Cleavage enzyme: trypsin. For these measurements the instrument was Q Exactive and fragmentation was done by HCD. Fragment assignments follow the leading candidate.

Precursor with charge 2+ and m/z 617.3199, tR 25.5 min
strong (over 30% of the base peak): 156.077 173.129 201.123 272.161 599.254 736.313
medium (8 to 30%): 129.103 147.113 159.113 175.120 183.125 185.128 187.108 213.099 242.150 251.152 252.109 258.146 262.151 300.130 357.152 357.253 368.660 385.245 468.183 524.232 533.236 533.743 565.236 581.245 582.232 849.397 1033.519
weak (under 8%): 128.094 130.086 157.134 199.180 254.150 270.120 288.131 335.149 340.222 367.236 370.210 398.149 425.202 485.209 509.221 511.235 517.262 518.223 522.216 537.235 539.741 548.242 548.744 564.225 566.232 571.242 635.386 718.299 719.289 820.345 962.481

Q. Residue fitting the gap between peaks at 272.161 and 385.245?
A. Peak-to-peak difference 113.084; matches leucine or isoleucine (L/I), residue mass 113.084.

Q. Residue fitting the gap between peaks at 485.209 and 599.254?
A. With a residue mass of 114.043, asparagine (N) matches the gap of 114.045.

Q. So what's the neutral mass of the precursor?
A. Neutral mass: 1232.625 Da; formula: (m/z − 1.00728) × 2.

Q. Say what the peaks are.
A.
156.077	y1
157.134	int(LA-CO)
173.129	a2
185.128	int(LA)
201.123	b2
213.099	y2
251.152	int(LH)
252.109	int(HN)
254.150	b3-H2O
272.161	b3
300.130	y3
357.152	y4
357.253	a4
367.236	b4-H2O
368.660	y7++
385.245	b4
425.202	y8++
468.183	y5-NH3
485.209	y5
517.262	y10++
581.245	y6-H2O
582.232	y6-NH3
599.254	y6
635.386	b6
718.299	y7-H2O
719.289	y7-NH3
736.313	y7
849.397	y8
962.481	y9
1033.519	y10

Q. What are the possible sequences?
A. SLALLHNQGSGH
Estimated confidence: 0.99

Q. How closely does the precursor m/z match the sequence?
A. Theoretical m/z 617.3204; mass error -0.8 ppm.

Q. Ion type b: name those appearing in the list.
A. b2, b3, b4 and b6.

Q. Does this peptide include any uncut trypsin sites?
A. No missed cleavages.

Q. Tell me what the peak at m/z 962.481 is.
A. m/z 962.481 is assigned as y9, that is, the last 9 residues (LLHNQGSGH), charge 1+.